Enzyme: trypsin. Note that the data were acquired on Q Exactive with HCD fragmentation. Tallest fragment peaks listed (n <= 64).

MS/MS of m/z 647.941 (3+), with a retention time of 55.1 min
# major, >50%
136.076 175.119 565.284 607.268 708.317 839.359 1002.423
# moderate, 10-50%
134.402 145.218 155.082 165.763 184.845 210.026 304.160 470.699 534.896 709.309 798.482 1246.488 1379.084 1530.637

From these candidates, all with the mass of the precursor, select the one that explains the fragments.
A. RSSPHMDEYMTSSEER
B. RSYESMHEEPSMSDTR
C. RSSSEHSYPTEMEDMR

Candidate A.

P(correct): 99%
Fragment assignments: y1 = 175.119, y2 = 304.160, y5 = 607.268, y6 = 708.317, y7 = 839.359, y8 = 1002.423, y10 = 1246.488, b5 = 565.284, b8^2 = 470.699, Imm-Y = 136.076